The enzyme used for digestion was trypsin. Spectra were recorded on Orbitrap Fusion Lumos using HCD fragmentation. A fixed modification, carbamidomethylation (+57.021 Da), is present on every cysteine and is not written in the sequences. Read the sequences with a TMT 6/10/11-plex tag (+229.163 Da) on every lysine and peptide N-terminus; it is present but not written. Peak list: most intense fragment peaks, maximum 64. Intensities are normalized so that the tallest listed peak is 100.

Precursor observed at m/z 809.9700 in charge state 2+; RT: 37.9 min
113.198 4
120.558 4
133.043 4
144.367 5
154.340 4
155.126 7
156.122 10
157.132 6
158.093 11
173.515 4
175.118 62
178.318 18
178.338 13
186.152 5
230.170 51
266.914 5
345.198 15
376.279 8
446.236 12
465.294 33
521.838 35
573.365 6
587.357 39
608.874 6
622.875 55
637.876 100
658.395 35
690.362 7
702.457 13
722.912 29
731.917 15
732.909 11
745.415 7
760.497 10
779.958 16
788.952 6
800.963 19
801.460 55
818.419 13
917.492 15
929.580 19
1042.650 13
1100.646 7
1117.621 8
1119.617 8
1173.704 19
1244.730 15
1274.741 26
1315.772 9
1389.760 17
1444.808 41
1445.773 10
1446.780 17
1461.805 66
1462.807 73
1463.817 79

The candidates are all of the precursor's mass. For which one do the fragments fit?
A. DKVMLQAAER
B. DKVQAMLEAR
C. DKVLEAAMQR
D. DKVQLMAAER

Answer D: DKVQLMAAER. In terms of matched b and y ions, the counts are 16 for A, 13 for B, 9 for C and 20 for D.

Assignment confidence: 0.99
Fragment ions: [(637.876, "y9(2+)"), (175.118, "y1"), (622.875, "b7(2+)"), (801.460, "p-NH3(2+)"), (230.170, "whole tag"), (1444.808, "b9"), (587.357, "b6(2+)"), (658.395, "b8(2+)"), (521.838, "b5(2+)"), (722.912, "b9(2+)"), (1274.741, "y9"), (800.963, "p-H2O(2+)"), (929.580, "b4"), (1173.704, "b6"), (917.492, "y8"), (345.198, "b1"), (1244.730, "b7"), (1042.650, "b5"), (702.457, "b2"), (818.419, "y7"), (446.236, "y4"), (158.093, "y1-NH3"), (1315.772, "b8"), (690.362, "y6")]